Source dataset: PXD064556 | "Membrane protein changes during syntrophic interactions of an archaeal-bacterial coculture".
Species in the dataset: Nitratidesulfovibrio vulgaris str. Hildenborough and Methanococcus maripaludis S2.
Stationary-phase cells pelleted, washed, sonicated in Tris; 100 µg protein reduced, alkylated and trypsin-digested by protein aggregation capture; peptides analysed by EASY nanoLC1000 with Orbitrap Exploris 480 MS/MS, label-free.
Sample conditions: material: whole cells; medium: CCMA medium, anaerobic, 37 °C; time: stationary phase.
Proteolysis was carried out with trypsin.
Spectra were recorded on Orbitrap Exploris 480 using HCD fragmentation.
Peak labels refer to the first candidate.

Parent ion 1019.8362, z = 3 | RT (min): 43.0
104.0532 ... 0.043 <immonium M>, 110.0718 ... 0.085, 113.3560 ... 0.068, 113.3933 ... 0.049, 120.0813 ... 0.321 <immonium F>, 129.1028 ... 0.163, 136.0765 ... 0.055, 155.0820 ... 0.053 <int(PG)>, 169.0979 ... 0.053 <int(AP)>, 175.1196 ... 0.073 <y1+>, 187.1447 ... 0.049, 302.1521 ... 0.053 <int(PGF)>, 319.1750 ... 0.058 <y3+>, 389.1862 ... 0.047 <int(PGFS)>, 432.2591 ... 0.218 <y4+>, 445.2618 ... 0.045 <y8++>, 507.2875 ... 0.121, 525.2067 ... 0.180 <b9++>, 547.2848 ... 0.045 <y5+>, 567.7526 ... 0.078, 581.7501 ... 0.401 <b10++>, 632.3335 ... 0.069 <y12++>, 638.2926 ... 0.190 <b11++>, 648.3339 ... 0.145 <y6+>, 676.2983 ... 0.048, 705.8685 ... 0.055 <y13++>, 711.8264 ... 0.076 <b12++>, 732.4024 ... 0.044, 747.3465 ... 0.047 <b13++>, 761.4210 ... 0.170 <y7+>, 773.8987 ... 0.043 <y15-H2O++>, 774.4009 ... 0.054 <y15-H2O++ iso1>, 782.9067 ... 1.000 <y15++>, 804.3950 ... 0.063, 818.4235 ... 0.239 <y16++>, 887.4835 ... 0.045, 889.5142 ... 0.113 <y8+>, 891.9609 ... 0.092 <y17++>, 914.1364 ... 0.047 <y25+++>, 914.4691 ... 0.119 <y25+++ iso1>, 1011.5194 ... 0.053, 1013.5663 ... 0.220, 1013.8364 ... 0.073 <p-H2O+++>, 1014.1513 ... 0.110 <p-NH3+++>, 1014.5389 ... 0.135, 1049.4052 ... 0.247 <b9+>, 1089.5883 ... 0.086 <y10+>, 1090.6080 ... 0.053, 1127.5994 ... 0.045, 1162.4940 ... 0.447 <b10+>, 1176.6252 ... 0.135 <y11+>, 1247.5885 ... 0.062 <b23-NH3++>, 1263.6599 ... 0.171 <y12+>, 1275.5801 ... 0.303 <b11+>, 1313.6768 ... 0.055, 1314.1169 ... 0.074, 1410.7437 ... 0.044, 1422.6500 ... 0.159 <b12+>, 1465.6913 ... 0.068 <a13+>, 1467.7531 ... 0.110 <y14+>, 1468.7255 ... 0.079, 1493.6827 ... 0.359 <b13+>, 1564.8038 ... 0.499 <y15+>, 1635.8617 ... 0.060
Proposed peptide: AMDDREAMELIFAPGFSSAEKITDISGR, secure
PTMs: none; Precursor mass error: +9.3 ppm; Explained intensity: 80%; Bonds covered: 18 of 27; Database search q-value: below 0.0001; Protein's organism: Nitratidesulfovibrio vulgaris; Neutral mass: 3056.487 Da; Residues whose order the peaks leave open: A1-D3, D4-E9, A19-E20, S26-G27